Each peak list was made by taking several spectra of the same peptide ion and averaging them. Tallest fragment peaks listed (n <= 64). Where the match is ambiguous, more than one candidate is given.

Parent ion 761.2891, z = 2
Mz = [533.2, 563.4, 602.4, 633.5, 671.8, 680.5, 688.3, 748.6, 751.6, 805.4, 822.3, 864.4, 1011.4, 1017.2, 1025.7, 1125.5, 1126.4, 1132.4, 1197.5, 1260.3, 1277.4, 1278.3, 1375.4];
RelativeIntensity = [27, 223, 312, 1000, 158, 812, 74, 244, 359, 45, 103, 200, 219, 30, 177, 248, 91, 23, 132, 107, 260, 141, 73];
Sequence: S(ph)ASANM(ox)M(ox)DNQNVK
Conf.: 0.50
Other possibilities: SAS(ph)ANM(ox)M(ox)DNQNVK [0.50]
Ion assignments (top candidate): 563.4 = y9++; 602.4 = y5+; 633.5 = y11-H2O++; 805.4 = b7+; 822.3 = b8-H3PO4+; 864.4 = y7+; 1011.4 = y8+; 1017.2 = b9-NH3+; 1125.5 = y9+; 1126.4 = y9+ 13C; 1277.4 = b12-H3PO4+; 1278.3 = b12-H3PO4+ 13C; 1375.4 = b12+

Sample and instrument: Derived from Plasmodium falciparum. Fragmentation was done with CID. Fragments were measured at unit resolution, so match them within 0.5 m/z.